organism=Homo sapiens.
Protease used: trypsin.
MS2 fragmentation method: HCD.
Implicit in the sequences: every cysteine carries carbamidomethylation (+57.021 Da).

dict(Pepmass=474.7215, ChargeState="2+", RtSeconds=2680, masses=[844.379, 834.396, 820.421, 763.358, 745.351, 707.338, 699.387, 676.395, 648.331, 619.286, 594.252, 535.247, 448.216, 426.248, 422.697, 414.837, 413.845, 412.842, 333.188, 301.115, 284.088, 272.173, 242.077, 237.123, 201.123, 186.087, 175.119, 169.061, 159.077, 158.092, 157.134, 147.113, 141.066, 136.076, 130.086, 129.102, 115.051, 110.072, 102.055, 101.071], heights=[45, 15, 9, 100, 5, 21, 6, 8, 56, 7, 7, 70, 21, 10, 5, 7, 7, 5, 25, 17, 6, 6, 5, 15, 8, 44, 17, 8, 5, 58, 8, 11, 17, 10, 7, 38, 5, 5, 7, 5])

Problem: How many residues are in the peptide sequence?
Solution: 9 residues in total.

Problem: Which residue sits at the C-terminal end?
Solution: R, arginine.

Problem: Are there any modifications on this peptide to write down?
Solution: No reportable modification.

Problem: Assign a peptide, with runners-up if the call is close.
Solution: NADLSDASR, probability 99%

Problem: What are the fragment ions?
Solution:
763.36  y7
535.25  y5
158.09  a2
648.33  y6
186.09  b2
333.19  y3
448.22  y4
175.12  y1
301.12  b3
141.07  internal AS-H2O
834.40  y8
201.12  internal LS
169.06  b2-NH3
284.09  b3-NH3
745.35  y7-H2O
159.08  internal AS

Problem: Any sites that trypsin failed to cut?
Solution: No missed cleavages.

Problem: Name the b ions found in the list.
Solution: b2 and b3.

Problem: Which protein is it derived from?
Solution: Protein Daple (CCDC88C, Q9P219), residues 442 to 450.

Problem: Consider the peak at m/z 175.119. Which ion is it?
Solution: For m/z 175.119, the assignment is y1: the last residue (R), charge 1+.